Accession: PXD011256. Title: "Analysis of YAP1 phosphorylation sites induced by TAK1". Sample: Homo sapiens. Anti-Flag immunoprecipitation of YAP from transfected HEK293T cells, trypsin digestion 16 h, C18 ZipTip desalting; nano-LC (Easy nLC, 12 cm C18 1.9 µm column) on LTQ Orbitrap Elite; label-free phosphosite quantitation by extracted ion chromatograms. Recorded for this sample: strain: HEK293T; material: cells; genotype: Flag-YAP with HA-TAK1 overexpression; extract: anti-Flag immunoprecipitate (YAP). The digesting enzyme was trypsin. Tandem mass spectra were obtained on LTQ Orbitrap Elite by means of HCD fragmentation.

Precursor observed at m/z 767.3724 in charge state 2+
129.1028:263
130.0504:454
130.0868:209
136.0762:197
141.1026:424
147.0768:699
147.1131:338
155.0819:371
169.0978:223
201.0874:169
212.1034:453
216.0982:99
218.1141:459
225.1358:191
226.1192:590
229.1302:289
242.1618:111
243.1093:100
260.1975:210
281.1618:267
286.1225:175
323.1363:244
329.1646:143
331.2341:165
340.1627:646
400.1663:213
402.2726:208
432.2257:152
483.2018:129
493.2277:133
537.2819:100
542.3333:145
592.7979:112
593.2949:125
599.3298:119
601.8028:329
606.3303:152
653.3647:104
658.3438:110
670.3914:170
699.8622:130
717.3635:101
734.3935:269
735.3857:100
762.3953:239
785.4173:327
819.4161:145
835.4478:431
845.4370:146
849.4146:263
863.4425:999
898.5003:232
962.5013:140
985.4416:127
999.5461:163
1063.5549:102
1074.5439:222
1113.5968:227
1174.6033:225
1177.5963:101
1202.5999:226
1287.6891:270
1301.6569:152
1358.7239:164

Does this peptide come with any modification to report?
Yes, the following: oxidation on M11.

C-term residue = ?
Lysine, i.e. K.

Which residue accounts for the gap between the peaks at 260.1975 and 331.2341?
Delta = 71.0366; match: alanine (A) (residue mass 71.0371).

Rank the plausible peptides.
APGMNTIDQGM(ox)AALK
Confidence: 90%

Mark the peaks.
147.1131 (y1), 260.1975 (y2), 331.2341 (y3), 402.2726 (y4), 606.3303 (y6), 734.3935 (y7), 849.4146 (y8), 962.5013 (y9), 1063.5549 (y10), 1177.5963 (y11), 169.0978 (b2), 226.1192 (b3), 985.4416 (b10), 129.1028 (y1-H2O), 130.0868 (y1-NH3), 542.3333 (y6-CH4SO), 670.3914 (y7-CH4SO), 717.3635 (y7-NH3), 785.4173 (y8-CH4SO), 898.5003 (y9-CH4SO), 999.5461 (y10-CH4SO), 1113.5968 (y11-CH4SO), 1301.6569 (y13-CH4SO), 141.1026 (a2), 286.1225 (int PGM), 400.1663 (int PGMN)